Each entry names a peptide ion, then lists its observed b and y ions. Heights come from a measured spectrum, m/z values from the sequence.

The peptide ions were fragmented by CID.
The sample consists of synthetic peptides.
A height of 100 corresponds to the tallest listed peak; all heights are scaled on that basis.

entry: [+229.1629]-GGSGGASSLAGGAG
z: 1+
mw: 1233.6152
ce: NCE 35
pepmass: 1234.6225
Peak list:
1159.590, 15 (b13)
1088.553, 30 (b12)
1031.532, 33 (b11)
974.510, 93 (b10)
948.438, 4 (y13)
903.473, 100 (b9)
790.389, 93 (b8)
703.357, 56 (b7)
616.325, 59 (b6)
545.288, 37 (b5)
488.267, 15 (b4)
431.245, 15 (b3)

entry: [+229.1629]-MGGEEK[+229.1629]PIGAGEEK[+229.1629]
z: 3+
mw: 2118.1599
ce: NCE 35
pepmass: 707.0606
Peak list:
1428.792, 4 (b10)
1386.836, 2 (y9)
1300.734, 2 (b8)
1090.597, 11 (b6)
1029.578, 67 (y8)
932.525, 17 (y7)
879.986, 78 (y13^2)
872.453, 56 (b13^2)
851.475, 19 (y12^2)
822.964, 4 (y11^2)
819.441, 74 (y6)
807.932, 46 (b12^2)
762.419, 24 (y5)
758.443, 41 (y10^2)
743.410, 22 (b11^2)
733.339, 41 (b5)
714.900, 11 (b10^2)
693.922, 59 (y9^2)
691.382, 65 (y4)
679.381, 63 (b9^2)
650.870, 100 (b8^2)
634.361, 13 (y3)
604.296, 33 (b4)
594.328, 24 (b7^2)
545.802, 76 (b6^2)
515.293, 13 (y8^2)
505.318, 37 (y2)
475.254, 7 (b3)
466.766, 4 (y7^2)
418.232, 7 (b2)
410.224, 2 (y6^2)
381.713, 7 (y5^2)
376.276, 61 (y1)
361.211, 22 (b1)

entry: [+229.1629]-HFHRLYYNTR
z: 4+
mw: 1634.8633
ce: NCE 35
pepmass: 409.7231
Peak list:
716.336, 3 (y5)
680.859, 8 (b8^2)
651.356, 1 (b3)
635.328, 23 (y9^2)
623.838, 16 (b7^2)
561.794, 100 (y8^2)
553.273, 34 (y4)
542.306, 62 (b6^2)
514.298, 12 (b2)
493.264, 27 (y7^2)
487.924, 9 (b9^3)
460.774, 17 (b5^2)
454.242, 19 (b8^3)
423.888, 85 (y9^3)
416.228, 4 (b7^3)
415.214, 2 (y6^2)
404.232, 19 (b4^2)
390.210, 51 (y3)
374.865, 49 (y8^3)
367.229, 81 (b1)
361.873, 42 (b6^3)
358.672, 5 (y5^2)
329.179, 3 (y7^3)
326.182, 5 (b3^2)
307.519, 9 (b5^3)
277.140, 5 (y4^2)
276.167, 16 (y2)
269.824, 7 (b4^3)
257.652, 3 (b2^2)
184.118, 11 (b1^2)
175.119, 11 (y1)

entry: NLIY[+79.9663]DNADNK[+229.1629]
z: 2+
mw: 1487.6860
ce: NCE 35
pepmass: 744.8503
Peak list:
1261.566, 18 (y8)
1148.482, 90 (y7)
1113.425, 24 (b9)
999.382, 22 (b8)
905.453, 43 (y6)
884.355, 14 (b7)
813.318, 12 (b6)
790.426, 28 (y5)
699.275, 51 (b5)
687.829, 68 (y9^2)
676.383, 27 (y4)
631.287, 65 (y8^2)
605.346, 48 (y3)
584.248, 23 (b4)
574.745, 12 (y7^2)
490.319, 76 (y2)
453.230, 5 (y6^2)
395.716, 1 (y5^2)
376.276, 100 (y1)
341.218, 28 (b3)
228.134, 5 (b2)

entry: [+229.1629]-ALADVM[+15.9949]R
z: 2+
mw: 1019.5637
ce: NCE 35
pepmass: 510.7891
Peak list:
846.459, 5 (b6)
720.371, 3 (y6)
699.424, 11 (b5)
607.287, 2 (y5)
600.355, 100 (b4)
485.328, 3 (b3)
421.223, 44 (y3)
414.291, 3 (b2)
301.207, 3 (b1)
175.119, 5 (y1)

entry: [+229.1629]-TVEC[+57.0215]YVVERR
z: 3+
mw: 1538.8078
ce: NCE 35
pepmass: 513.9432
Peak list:
1209.604, 45 (y9)
1080.560, 6 (b7)
981.491, 12 (y7)
882.423, 37 (b5)
821.463, 1 (y6)
719.360, 46 (b4)
683.355, 49 (b9^2)
658.399, 10 (y5)
605.306, 12 (y9^2)
559.329, 97 (b3)
555.772, 3 (y8^2)
491.250, 100 (y7^2)
460.263, 16 (y3)
430.286, 22 (b2)
411.235, 12 (y6^2)
331.220, 19 (y2)
329.703, 10 (y5^2)
280.169, 13 (y4^2)
230.635, 7 (y3^2)
175.119, 31 (y1)
166.114, 91 (y2^2)